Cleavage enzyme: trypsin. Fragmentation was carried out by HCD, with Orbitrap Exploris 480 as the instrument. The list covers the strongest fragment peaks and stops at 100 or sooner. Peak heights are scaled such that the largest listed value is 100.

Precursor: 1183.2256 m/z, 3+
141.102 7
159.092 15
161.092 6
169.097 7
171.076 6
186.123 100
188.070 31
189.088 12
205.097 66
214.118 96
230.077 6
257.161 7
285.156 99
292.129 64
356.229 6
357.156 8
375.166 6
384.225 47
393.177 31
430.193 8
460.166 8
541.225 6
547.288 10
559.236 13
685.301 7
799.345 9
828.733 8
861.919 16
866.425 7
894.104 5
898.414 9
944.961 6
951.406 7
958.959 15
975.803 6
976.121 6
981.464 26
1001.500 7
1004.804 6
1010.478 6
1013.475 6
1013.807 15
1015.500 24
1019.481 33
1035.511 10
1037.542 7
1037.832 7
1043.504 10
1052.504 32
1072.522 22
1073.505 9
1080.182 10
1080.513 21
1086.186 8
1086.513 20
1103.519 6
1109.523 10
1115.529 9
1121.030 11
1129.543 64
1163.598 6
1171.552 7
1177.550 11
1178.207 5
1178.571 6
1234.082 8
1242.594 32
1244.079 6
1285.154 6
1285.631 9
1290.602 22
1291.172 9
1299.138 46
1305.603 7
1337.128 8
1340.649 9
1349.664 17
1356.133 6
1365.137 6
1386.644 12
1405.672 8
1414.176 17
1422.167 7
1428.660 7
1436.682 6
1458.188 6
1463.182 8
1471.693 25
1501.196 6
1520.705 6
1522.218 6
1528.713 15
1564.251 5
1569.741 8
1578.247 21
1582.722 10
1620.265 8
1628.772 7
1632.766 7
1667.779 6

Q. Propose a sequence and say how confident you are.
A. NVAVYSTGKDKQGSTADGHINNPELTEDNVTSW
How sure: almost certain, 99%

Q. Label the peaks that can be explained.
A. 159.092 is immonium W; 161.092 is internal ST-CO; 171.076 is internal ST-H2O; 186.123 is a2; 189.088 is internal ST; 205.097 is y1; 214.118 is b2; 230.077 is internal DN; 257.161 is a3; 285.156 is b3; 292.129 is y2; 356.229 is a4; 375.166 is y3-H2O; 384.225 is b4; 393.177 is y3; 430.193 is internal DNVT; 460.166 is internal TEDN; 547.288 is b5; 685.301 is internal PELTED; 861.919 is b17++; 951.406 is y8; 958.959 is b19++; 1015.500 is b20++; 1035.511 is b10; 1072.522 is b21++; 1121.030 is b22-NH3++; 1129.543 is b22++; 1163.598 is b11; 1177.550 is precursor-NH3+++; 1234.082 is b24-NH3++; 1242.594 is b24++; 1299.138 is b25++; 1340.649 is b26-H2O++; 1349.664 is b26++; 1405.672 is b27-NH3++; 1414.176 is b27++; 1463.182 is b28-NH3++; 1471.693 is b28++; 1501.196 is y28++; 1528.713 is b29++; 1569.741 is b30-NH3++; 1578.247 is b30++; 1582.722 is y29++; 1620.265 is b31-NH3++; 1628.772 is b31++; 1667.779 is y31++

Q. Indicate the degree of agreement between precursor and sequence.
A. Calculation gives m/z 1183.2239, hence an error of +1.4 ppm.